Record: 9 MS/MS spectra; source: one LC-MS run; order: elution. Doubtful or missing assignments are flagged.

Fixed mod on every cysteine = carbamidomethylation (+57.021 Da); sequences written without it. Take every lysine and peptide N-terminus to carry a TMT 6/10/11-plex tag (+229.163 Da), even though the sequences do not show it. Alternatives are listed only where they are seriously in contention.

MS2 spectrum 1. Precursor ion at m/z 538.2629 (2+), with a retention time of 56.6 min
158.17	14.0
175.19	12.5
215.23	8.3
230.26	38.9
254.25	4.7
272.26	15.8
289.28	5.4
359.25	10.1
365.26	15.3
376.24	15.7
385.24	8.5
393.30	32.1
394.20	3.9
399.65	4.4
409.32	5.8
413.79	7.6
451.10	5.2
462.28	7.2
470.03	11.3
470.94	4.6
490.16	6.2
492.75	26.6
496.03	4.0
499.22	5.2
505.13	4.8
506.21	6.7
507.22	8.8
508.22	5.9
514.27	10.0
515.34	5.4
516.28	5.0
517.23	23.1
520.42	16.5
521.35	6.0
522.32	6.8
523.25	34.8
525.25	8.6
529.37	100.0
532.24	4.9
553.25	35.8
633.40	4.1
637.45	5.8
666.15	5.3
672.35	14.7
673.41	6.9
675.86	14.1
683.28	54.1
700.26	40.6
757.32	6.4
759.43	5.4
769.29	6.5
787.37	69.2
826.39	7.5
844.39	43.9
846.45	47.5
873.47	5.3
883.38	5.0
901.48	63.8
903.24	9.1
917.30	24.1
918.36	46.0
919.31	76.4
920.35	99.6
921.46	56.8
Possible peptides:
* YCFSGGR [high]
Modifications: only the fixed ones | Share of listed intensity explained: 48% | Protein match: Tryptophanyl-tRNA synthetase (PAPYR_6245, A0ABQ8UFU8) | Location: 255-261 | Precursor neutral mass: 1074.511 Da
Ions assigned:
  529.37 prec-H2O++
  787.37 b4
  901.48 b6
  683.28 y6
  844.39 b5
  700.26 b3
  553.25 b2
  523.25 y5
  393.30 b1
  376.24 y4
  365.26 a1
  672.35 a3
  158.17 y1-NH3
  175.19 y1
  359.25 y4-NH3
  525.25 a2
  826.39 b5-H2O
  506.21 y5-NH3
  769.29 b4-H2O
  289.28 y3
  759.43 a4
  873.47 a6
  883.38 b6-H2O
  394.20 b1 iso1

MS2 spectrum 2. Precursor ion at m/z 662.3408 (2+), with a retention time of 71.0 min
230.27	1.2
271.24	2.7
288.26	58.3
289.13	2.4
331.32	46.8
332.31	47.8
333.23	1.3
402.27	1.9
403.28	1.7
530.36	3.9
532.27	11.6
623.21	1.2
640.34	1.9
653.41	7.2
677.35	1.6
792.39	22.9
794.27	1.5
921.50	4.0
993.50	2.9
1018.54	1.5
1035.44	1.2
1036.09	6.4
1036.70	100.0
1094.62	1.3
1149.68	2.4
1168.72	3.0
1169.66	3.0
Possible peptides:
* TAQFDEDIR [high]
Modifications: only the fixed ones | Share of listed intensity explained: 79% | Protein match: Eukaryotic translation initiation factor 3 subunit E (PAPYR_4895, A0ABQ8UM88) | Location: 82-90 | Precursor neutral mass: 1322.667 Da
Ions assigned:
  1036.70 b7
  288.26 y2
  331.32 b1
  792.39 b5
  532.27 y4
  653.41 prec-H2O++
  921.50 b6
  530.36 b3
  993.50 y8
  271.24 y2-NH3
  1149.68 b8
  402.27 b2
  403.28 y3
  677.35 b4
  1018.54 b7-H2O

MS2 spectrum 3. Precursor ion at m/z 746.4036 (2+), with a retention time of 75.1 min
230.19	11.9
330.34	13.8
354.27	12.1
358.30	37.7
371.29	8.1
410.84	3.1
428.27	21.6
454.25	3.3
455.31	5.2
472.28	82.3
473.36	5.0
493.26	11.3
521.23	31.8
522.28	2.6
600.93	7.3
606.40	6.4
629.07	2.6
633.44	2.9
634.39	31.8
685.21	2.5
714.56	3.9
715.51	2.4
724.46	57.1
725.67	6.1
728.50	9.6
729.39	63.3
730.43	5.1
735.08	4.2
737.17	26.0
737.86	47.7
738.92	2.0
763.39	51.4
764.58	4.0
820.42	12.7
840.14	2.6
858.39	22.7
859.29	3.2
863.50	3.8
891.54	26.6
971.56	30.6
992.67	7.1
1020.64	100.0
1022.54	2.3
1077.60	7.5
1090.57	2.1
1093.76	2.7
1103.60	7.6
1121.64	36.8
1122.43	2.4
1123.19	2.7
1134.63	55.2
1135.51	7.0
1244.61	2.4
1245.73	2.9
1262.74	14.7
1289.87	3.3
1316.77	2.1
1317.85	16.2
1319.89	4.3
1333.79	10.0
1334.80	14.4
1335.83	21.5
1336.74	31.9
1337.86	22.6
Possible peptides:
* QYLEGAETPVR [high]
Modifications: only the fixed ones | Share of listed intensity explained: 70% | Protein match: Eukaryotic translation initiation factor 3 subunit E (PAPYR_4895, A0ABQ8UM88) | Location: 984-994 | Precursor neutral mass: 1490.793 Da
Ions assigned:
  1020.64 b7
  472.28 y4
  729.39 y7
  1134.63 y10
  763.39 b4
  737.86 prec-H2O++
  358.30 b1
  1121.64 b8
  634.39 b3
  521.23 b2
  971.56 y9
  891.54 b6
  858.39 y8
  1317.85 b10
  330.34 a1
  820.42 b5
  354.27 y3-NH3
  493.26 a2
  371.29 y3
  1103.60 b8-H2O
  1135.51 y10 iso1
  606.40 a3
  455.31 y4-NH3
  730.43 y7 iso1
  473.36 y4 iso1
  764.58 b4 iso1
  863.50 a6
  454.25 y4-H2O
  859.29 y8 iso1
  522.28 b2 iso1

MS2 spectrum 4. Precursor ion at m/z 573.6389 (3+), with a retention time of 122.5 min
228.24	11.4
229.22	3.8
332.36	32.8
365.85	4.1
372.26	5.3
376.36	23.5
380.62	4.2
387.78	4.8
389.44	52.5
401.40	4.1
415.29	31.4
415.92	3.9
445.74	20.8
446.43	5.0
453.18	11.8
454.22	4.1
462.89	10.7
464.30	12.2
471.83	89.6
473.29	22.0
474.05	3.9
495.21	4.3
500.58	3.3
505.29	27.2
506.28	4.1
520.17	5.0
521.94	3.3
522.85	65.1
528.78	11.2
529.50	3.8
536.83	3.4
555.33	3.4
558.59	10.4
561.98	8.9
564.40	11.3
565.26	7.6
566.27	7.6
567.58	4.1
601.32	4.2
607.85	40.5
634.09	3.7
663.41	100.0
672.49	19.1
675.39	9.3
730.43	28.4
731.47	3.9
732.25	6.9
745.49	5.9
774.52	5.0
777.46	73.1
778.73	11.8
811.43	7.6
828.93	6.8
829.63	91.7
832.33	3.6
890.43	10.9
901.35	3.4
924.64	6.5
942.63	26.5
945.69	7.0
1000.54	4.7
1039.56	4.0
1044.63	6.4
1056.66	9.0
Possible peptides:
* ELEEVINPIM[Oxidation]MR [medium]
* ELEEVINPIMM[Oxidation]R [very low]
These differ only in where the modification sits.
Protein match: Heat shock cognate 70 kDa protein (PAPYR_3570, A0ABQ8ULX2) | Location: 602-613 | Precursor neutral mass: 1717.895 Da
Ions assigned (top candidate):
  663.41 y5
  829.63 b5
  471.83 b6++
  777.46 y6
  389.44 y6++
  332.36 y5++
  415.29 b5++
  730.43 b4
  942.63 b6
  445.74 y7++
  453.18 y3
  528.78 b7++
  890.43 y7
  462.89 b6-H2O++
  1056.66 b7
  811.43 b5-H2O
  601.32 b3
  454.22 y3 iso1
  731.47 b4 iso1
  634.09 b9++

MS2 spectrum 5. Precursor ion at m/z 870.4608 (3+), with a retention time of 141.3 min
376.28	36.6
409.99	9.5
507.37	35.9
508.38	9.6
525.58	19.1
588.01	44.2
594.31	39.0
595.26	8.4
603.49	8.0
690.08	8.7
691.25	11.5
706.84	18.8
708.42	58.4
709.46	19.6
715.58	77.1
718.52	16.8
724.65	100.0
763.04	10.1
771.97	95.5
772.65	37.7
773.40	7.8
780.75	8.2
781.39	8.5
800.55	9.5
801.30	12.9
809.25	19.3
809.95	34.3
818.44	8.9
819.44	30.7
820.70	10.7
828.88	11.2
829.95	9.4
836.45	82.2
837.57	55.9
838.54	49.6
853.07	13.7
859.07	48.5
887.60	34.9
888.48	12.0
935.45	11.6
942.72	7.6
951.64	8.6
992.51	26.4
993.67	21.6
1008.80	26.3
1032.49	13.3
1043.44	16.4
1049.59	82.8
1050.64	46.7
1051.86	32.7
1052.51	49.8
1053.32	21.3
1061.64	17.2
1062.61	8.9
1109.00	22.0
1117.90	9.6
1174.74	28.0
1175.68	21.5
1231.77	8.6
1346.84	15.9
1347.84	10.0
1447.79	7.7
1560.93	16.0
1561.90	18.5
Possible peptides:
* IFLDNDNLGDTLGGVQNSMK [high]
Modifications: only the fixed ones | Share of listed intensity explained: 74% | Protein match: Alpha-actinin A (PAPYR_10900, A0ABQ8U4V7) | Location: 444-463 | Precursor neutral mass: 2608.361 Da
Ions assigned:
  724.65 b11++
  771.97 b12-H2O++
  1049.59 y8
  836.45 y5
  715.58 b11-H2O++
  708.42 y4
  837.57 y5 iso1
  1052.51 b18++
  1050.64 y8 iso1
  588.01 b8++
  594.31 y3
  376.28 y1
  507.37 y2
  887.60 b15++
  819.44 y5-NH3
  1174.74 b8
  992.51 y7
  1008.80 b17++
  1175.68 b8 iso1
  709.46 y4 iso1
  525.58 y8++
  1561.90 b12 iso1
  1061.64 b7
  718.52 y12++ or b4
  1560.93 b12
  1346.84 b10
  1032.49 y8-NH3
  935.45 y6
  1347.84 b10 iso1
  1117.90 b19++
  508.38 y2 iso1
  800.55 b13-H2O++
  1062.61 b7 iso1
  818.44 y5-H2O
  690.08 y11++
  951.64 b16++
  1231.77 b9
  781.39 b12++
  595.26 y3 iso1
  603.49 b3
  1447.79 b11
  942.72 b16-H2O++

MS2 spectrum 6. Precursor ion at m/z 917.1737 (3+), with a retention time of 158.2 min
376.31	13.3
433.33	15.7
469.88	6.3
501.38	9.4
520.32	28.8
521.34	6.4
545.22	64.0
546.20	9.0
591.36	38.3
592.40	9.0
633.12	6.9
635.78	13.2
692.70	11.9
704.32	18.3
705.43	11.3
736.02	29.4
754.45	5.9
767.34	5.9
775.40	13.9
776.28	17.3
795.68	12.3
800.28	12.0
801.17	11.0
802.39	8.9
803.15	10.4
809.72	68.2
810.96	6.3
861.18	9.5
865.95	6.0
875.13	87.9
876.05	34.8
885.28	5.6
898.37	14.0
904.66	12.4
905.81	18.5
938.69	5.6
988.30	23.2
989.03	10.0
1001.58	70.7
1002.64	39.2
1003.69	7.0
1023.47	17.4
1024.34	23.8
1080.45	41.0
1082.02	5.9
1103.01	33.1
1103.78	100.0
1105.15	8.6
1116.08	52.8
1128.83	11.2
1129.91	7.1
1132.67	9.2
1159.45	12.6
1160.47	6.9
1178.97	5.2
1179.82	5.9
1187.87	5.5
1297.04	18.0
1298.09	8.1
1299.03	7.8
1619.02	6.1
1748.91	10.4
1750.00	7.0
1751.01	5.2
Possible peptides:
* SIDMRPIVELSFMPEALASGK [high]
Modifications: only the fixed ones | Share of listed intensity explained: 63% | Precursor neutral mass: 2748.499 Da
Ions assigned:
  875.13 b13++
  1001.58 y8
  809.72 b12++
  545.22 b3
  1116.08 b18++
  1080.45 b17++
  1002.64 y8 iso1
  591.36 y4
  1103.01 y18++
  736.02 b11++ or y18+++
  520.32 y3
  988.30 b15++
  704.32 y5
  1023.47 b16++
  433.33 y2
  775.40 y6
  376.31 y1
  635.78 b9++
  1159.45 b19++
  904.66 y7
  1748.91 b13
  501.38 y8++
  1132.67 y9
  546.20 b3 iso1
  592.40 y4 iso1
  1750.00 b13 iso1
  521.34 y3 iso1
  865.95 b13-H2O++
  1187.87 b20++

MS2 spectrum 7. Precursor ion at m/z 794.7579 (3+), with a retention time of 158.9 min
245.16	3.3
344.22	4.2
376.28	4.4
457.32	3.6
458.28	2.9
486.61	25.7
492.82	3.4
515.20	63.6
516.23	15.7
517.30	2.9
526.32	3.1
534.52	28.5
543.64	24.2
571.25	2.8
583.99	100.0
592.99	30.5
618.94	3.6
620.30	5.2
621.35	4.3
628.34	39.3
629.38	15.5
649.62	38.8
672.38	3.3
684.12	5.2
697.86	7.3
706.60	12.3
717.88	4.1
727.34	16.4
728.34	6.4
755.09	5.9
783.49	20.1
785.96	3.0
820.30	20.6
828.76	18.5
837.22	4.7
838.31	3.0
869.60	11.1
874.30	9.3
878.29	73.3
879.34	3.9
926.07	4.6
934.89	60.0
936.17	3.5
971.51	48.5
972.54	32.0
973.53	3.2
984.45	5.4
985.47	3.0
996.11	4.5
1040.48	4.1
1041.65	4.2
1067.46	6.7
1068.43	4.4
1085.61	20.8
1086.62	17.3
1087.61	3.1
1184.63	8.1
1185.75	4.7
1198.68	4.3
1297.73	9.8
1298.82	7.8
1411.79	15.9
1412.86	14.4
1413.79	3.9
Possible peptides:
* YEVSEFTVLNPFVLPNER [high]
Modifications: only the fixed ones | Share of listed intensity explained: 66% | Protein match: Narbonolide/10-deoxymethynolide synthase PikA1 (PAPYR_8948, A0ABQ8U9J5) | Location: 3826-3843 | Precursor neutral mass: 2381.252 Da
Ions assigned:
  878.29 b13++
  515.20 y4
  934.89 b14++
  971.51 y8
  628.34 y5
  649.62 y11++ or b9++
  972.54 y8 iso1
  592.99 b8++
  486.61 y8++
  543.64 y9++
  1085.61 y9 or b7
  828.76 b12++
  727.34 y6
  1411.79 b10
  516.23 y4 iso1
  629.38 y5 iso1
  1412.86 b10 iso1
  706.60 b10++
  1297.73 y11 or b9
  874.30 y7
  1184.63 b8
  728.34 y6 iso1
  755.09 b11++
  984.45 b6
  1185.75 b8 iso1
  621.35 b3
  1198.68 y10
  985.47 b6 iso1

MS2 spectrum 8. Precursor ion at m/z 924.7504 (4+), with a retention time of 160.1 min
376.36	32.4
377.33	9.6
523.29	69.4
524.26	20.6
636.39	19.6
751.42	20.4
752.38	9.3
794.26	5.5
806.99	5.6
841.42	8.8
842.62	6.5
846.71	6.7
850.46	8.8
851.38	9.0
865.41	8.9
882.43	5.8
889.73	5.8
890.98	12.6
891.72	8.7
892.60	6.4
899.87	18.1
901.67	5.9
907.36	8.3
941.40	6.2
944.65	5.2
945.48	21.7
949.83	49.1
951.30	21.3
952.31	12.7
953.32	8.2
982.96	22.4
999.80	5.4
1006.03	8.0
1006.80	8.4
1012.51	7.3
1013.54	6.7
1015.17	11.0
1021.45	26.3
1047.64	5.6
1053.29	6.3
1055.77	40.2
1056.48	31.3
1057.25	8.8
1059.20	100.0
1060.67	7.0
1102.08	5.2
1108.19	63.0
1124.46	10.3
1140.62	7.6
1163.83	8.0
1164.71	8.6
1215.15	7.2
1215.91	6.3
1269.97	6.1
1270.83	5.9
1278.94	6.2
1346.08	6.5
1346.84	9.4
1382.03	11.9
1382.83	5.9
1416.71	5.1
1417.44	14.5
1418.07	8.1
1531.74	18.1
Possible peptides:
* LLVDDNLQQDDNSVVLVHPNTMAALDLFK [fairly high]
Modifications: only the fixed ones | Share of listed intensity explained: 37% | Protein match: Cell division control protein 48 E (PAPYR_6990, A0ABQ8UE22) | Location: 94-122 | Precursor neutral mass: 3694.972 Da
Ions assigned:
  523.29 y2
  949.83 y15++ or b15++
  1055.77 b17++
  376.36 y1 or y4++
  524.26 y2 iso1
  751.42 y4
  636.39 y3
  899.87 b14++ or y14++
  890.98 b14-H2O++ or y14-H2O++
  1124.46 b18++
  752.38 y4 iso1
  850.46 b13++
  1006.03 b16++
  1140.62 b8
  1012.51 b7
  1278.94 y21++
  882.43 b6-NH3
  1416.71 b24++

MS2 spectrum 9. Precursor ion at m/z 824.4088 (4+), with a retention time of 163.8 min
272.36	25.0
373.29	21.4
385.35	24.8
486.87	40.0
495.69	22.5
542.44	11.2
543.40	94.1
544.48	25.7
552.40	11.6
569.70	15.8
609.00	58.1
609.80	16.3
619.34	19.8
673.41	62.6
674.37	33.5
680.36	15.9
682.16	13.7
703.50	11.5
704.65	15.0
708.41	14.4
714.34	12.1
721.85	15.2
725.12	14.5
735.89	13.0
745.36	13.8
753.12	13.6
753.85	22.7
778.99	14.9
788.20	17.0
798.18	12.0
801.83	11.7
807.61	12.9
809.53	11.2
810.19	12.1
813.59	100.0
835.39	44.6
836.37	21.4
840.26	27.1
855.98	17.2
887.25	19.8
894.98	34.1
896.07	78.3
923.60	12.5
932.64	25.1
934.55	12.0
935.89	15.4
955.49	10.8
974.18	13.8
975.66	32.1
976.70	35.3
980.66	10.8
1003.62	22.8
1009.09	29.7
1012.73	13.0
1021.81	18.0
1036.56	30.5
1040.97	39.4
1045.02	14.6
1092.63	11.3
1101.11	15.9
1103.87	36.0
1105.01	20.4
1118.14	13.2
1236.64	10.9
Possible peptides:
* EACEAVTILECPPM[Oxidation]VVCGVVGYIETPR [fairly high]
Modifications: oxidation on M14 | Share of listed intensity explained: 15% | Protein match: 60S ribosomal protein L3 (PAPYR_9099, A0ABQ8UBZ4) | Location: 69-95 | Precursor neutral mass: 3293.606 Da
Ions assigned:
  609.00 b9++
  835.39 y7
  975.66 y17++
  272.36 y2
  373.29 y3
  836.37 y7 iso1
  725.12 y13++
  934.55 y8

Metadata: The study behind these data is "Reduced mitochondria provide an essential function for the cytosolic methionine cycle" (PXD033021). Species of origin: Paratrimastix pyriformis. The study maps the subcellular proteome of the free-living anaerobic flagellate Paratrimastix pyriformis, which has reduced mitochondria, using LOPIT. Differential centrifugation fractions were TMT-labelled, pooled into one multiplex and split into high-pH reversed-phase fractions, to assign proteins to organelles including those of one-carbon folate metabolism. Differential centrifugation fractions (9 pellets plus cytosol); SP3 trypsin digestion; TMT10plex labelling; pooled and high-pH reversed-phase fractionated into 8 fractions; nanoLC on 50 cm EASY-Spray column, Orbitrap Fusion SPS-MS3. Sample details: material: cells; tmt channels: differential centrifugation subcellular fractions (LOPIT). The digestion used trypsin. Measured on Orbitrap Fusion (CID). Fragment m/z values are accurate only to about 0.5.